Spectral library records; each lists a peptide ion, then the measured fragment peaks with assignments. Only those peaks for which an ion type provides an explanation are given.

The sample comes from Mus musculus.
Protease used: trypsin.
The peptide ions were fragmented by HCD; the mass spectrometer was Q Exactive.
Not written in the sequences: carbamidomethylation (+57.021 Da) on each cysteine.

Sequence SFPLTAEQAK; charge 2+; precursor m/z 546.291
Mz 101.071 Int 3 "imm(Q)"
Mz 102.055 Int 6 "imm(E)"
Mz 120.081 Int 16 "imm(F)"
Mz 129.102 Int 23 "y1-18"
Mz 130.086 Int 10 "y1-17"
Mz 147.113 Int 16 "y1"
Mz 173.092 Int 3 "int. TA"
Mz 183.149 Int 67 "int. PL-28"
Mz 207.113 Int 100 "a2"
Mz 211.144 Int 37 "int. PL"
Mz 235.107 Int 16 "b2"
Mz 312.192 Int 8 "int. PLT"
Mz 328.197 Int 3 "y3-18"
Mz 332.162 Int 2 "b3"
Mz 346.207 Int 9 "y3"
Mz 420.235 Int 31 "y8-18^2+"
Mz 429.240 Int 75 "y8^2+"
Mz 475.250 Int 7 "y4"
Mz 494.261 Int 2 "y9-17^2+"
Mz 512.273 Int 2 "int. PLTAE"
Mz 647.335 Int 84 "y6"
Mz 742.416 Int 2 "y7-18"
Mz 760.420 Int 27 "y7"
Mz 840.448 Int 3 "y8-17"
Mz 857.473 Int 44 "y8"
Chance of being right: 0.99

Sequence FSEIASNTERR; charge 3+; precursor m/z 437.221
Mz 102.055 Int 3 "imm(E)"
Mz 112.087 Int 4 "imm(R-17)"
Mz 120.081 Int 100 "imm(F)"
Mz 175.119 Int 11 "y1"
Mz 185.129 Int 1 "int. IA"
Mz 207.112 Int 16 "a2"
Mz 215.139 Int 6 "int. EI-28"
Mz 217.100 Int 5 "b2-18"
Mz 235.109 Int 3 "b2"
Mz 243.135 Int 2 "int. EI"
Mz 313.207 Int 1 "y2-18"
Mz 330.166 Int 2 "int. SEI"
Mz 331.220 Int 6 "y2"
Mz 346.140 Int 3 "b3-18"
Mz 381.697 Int 5 "y6^2+"
Mz 417.215 Int 16 "y7^2+"
Mz 473.757 Int 22 "y8^2+"
Mz 529.274 Int 4 "y9-18^2+"
Mz 538.278 Int 30 "y9^2+"
Mz 572.791 Int 5 "y10-18^2+"
Mz 581.794 Int 47 "y10^2+"
Mz 745.359 Int 4 "y6-17"
Mz 816.395 Int 4 "y7-17"
Chance of being right: 0.99

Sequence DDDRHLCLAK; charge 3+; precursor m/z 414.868
Mz 110.072 Int 18 "imm(H)"
Mz 129.102 Int 100 "y1-18"
Mz 130.086 Int 51 "y1-17"
Mz 133.043 Int 8 "imm(C(cam))"
Mz 147.113 Int 37 "y1"
Mz 203.067 Int 7 "a2"
Mz 218.150 Int 23 "y2"
Mz 231.061 Int 6 "b2"
Mz 320.130 Int 9 "b5^2+"
Mz 331.232 Int 17 "y3"
Mz 338.183 Int 27 "y8^3+"
Mz 376.525 Int 11 "y9^3+"
Mz 376.669 Int 16 "b6^2+"
Mz 409.194 Int 16 "p-17^3+"
Mz 411.182 Int 9 "int. HLC"
Mz 456.684 Int 66 "b7^2+"
Mz 491.263 Int 25 "y4"
Mz 502.192 Int 6 "b4"
Mz 513.225 Int 20 "b8^2+"
Mz 639.247 Int 36 "b5"
Mz 752.329 Int 17 "b6"
Mz 912.357 Int 8 "b7"
Chance of being right: 0.99